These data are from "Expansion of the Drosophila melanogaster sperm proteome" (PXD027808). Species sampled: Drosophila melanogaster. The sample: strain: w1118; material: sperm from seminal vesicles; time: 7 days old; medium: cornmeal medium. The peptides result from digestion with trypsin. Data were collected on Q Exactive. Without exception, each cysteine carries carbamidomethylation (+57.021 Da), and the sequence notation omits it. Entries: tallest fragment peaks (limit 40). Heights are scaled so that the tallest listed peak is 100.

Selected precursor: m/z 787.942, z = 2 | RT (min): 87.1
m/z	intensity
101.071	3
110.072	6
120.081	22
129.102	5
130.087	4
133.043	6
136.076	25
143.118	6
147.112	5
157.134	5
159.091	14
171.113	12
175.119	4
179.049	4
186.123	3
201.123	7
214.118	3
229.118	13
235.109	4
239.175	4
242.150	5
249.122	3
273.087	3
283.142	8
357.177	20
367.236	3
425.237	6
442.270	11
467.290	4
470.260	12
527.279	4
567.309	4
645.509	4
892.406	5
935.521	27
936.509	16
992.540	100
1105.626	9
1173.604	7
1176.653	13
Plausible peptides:
1) GLLDALGPVTAAYVSK	probable
Modified residues: none
Explained intensity: 65%
Bonds covered: 7 of 15
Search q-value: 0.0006
Neutral mass: 1573.869 Da
Residues whose order the peaks leave open: G1-L2, L3-D4, P8-A11, A12-S15
Ions assigned:
101.071	3	none
110.072	6	none
120.081	22	none
129.102	5	y1-H2O
130.087	4	y1-NH3
133.043	6	none
136.076	25	immonium Y
143.118	6	a2
147.112	5	y1
157.134	5	none
159.091	14	none
171.113	12	b2
175.119	4	none
179.049	4	none
186.123	3	none
201.123	7	int(VT)
214.118	3	none
229.118	13	int(LD)
235.109	4	int(AY)
239.175	4	none
242.150	5	int(ALG)
249.122	3	none
273.087	3	none
283.142	8	none
357.177	20	int(DALG)
367.236	3	int(LGPV)
425.237	6	none
442.270	11	none
467.290	4	none
470.260	12	b5
527.279	4	none
567.309	4	y5
645.509	4	none
892.406	5	none
935.521	27	y9
936.509	16	none
992.540	100	y10
1105.626	9	y11
1173.604	7	none
1176.653	13	y12